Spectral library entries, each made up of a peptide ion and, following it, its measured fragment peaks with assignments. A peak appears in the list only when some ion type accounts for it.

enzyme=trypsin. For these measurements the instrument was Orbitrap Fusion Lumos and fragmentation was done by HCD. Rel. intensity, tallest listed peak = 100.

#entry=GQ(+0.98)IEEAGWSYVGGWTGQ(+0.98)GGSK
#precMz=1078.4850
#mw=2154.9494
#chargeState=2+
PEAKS
129.102=12 y1-H2O
130.086=4 y1-NH3
136.076=17 Y immonium
147.113=7 y1
159.077=8 a2
159.092=19 W immonium
187.072=32 b2
201.087=6 internal-EA
215.139=11 internal-Q(+0.98)I-CO
231.098=8 internal-EE-CO
234.145=8 y2
241.082=9 internal-EE-H2O
243.134=26 internal-Q(+0.98)I
244.093=7 internal-GQ(+0.98)G
244.109=7 internal-GW
251.103=5 internal-SY
258.109=12 internal-EAG
259.093=19 internal-EE
288.119=4 internal-TGQ(+0.98)
291.167=9 y3
300.156=20 b3
301.131=7 internal-GGW
312.119=9 internal-EEA-H2O
330.130=10 internal-EEA
348.188=44 y4
372.178=13 internal-Q(+0.98)IE
387.150=6 internal-EEAG
401.204=4 a4
402.177=4 internal-AGWS
411.189=4 b4-H2O
429.200=9 b4
477.231=12 y5
534.253=51 y6
558.238=4 b5
617.291=9 y7-H2O
629.278=5 b6
635.300=57 y7
668.286=4 b7-H2O
686.301=6 b7
821.380=19 y8
860.393=4 y9-H2O
872.381=5 b8
878.402=28 y9
917.414=10 y10-H2O
935.423=100 y10
1016.487=4 y11-H2O
1034.493=41 y11
1179.543=4 y12-H2O
1197.555=30 y12
1266.578=6 y13-H2O
1284.588=50 y13
1470.666=13 y14
1509.677=4 y15-H2O
1527.690=24 y15
1598.726=12 y16
1727.769=4 y17
$$$$
ID confidence: confident

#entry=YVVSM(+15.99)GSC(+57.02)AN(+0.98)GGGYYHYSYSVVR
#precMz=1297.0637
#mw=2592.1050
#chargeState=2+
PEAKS
136.076=36 Y immonium
175.119=40 y1
235.144=52 a2
257.161=5 y2-NH3
263.139=51 b2
274.188=8 y2
292.096=8 internal-SM(+15.99)G
362.208=10 b3
373.256=11 y3
431.230=7 b4-H2O
449.241=7 b4
460.289=19 y4
623.352=16 y5
710.384=57 y6
754.353=11 y13++
754.854=12 y13++ M+1
811.866=8 y14++
847.385=5 y15++
873.448=64 y7
927.398=7 y16++
1010.508=51 y8
1084.459=11 y20-CH4SO++
1116.464=4 y20++
1136.472=5 b12-CH4SO
1173.570=27 y9
1336.636=10 y10
1376.642=7 y11-NH3
1393.656=16 y11
1450.675=20 y12
1451.683=20 y12 M+1
1489.687=5 y13-H2O
1490.672=9 y13-NH3
1507.698=100 y13
1604.714=8 y14-H2O
1605.706=14 y14-NH3
1622.729=58 y14
1693.769=26 y15
1853.797=13 y16
1940.824=6 y17
1941.825=9 y17 M+1
1997.852=11 y18
1998.848=20 y18 M+1
2167.909=7 y20-CH4SO
$$$$
ID confidence: confident